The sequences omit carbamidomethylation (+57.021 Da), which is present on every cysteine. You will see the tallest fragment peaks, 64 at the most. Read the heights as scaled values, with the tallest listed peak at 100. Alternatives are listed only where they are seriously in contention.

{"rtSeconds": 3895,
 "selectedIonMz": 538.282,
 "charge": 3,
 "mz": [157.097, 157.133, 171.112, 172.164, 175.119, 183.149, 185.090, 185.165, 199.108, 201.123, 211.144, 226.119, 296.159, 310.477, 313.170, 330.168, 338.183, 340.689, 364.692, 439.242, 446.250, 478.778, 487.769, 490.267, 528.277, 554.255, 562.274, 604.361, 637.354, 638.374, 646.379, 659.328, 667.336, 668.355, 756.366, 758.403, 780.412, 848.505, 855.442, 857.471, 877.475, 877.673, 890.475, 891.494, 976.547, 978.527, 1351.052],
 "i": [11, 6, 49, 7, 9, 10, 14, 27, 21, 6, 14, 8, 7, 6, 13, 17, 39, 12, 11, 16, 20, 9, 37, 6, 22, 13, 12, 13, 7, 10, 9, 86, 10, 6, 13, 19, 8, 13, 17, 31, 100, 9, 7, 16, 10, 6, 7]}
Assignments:
  171.112 b2
  175.119 y1
  199.108 b4-17(2+)
  313.170 b6(2+)
  330.168 y5(2+)
  528.277 b5
  562.274 y4
  659.328 y5
  756.366 b7
  758.403 y6
  855.442 b8
  857.471 y7
Rank 1: GIKDNPMVVPLCNR
Confidence: 0.99
Mods: only the fixed ones
Molecular formula: C68H117N21O20S2
Explained intensity: 38%
Backbone bonds with an ion: 8 of 13
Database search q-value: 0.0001
Measured neutral mass: 1611.824 Da
Residues whose order the peaks leave open: G1-I2, K3-N5, L11-N13

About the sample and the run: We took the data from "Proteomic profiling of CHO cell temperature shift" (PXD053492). The biological material was derived from Cricetulus griseus. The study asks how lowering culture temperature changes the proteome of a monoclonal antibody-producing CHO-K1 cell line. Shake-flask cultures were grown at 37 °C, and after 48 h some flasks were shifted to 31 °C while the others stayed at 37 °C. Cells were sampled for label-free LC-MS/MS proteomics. Recorded for this sample: strain: CHO-K1 (monoclonal antibody producing); material: cells; medium: SFM-II; treatment: temperature shift to 31 °C. Enzyme: trypsin. Instrument used: Orbitrap Eclipse. Fragmentation used: HCD.